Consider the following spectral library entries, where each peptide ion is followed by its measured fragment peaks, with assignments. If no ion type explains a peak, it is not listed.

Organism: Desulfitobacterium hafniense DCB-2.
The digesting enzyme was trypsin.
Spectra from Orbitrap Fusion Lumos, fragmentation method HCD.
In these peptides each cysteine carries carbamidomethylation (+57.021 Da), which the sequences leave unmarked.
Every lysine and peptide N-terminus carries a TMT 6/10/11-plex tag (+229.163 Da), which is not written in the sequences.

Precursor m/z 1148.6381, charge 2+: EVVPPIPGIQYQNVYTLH
- 110.0717 | 126 <Imm-H>;
- 136.0764 | 54 <Imm-Y>;
- 155.0822 | 79 <int PG>;
- 156.0775 | 503 <y1>;
- 230.1711 | 104 <whole tag>;
- 268.1668 | 88 <int IPG>;
- 269.1619 | 111 <y2>;
- 292.1306 | 73 <int QY>;
- 308.1982 | 79 <int PPI>;
- 331.2199 | 124 <a1>;
- 359.2148 | 570 <b1>;
- 370.2103 | 44 <y3>;
- 396.2260 | 254 <int PGIQ>;
- 430.2892 | 224 <a2>;
- 458.2843 | 937 <b2>;
- 505.2445 | 45 <int YQNV>;
- 529.3584 | 152 <a3>;
- 533.2730 | 48 <y4>;
- 557.3529 | 999 <b3>;
- 559.2904 | 75 <int PGIQY>;
- 575.3582 | 78 <int PPIPGI>;
- 654.4061 | 161 <b4>;
- 687.3491 | 77 <int PGIQYQ>;
- 836.5478 | 131 <a6>;
- 864.5439 | 399 <b6>;
- 1131.7030 | 56 <b9>
Confidence in the match: firm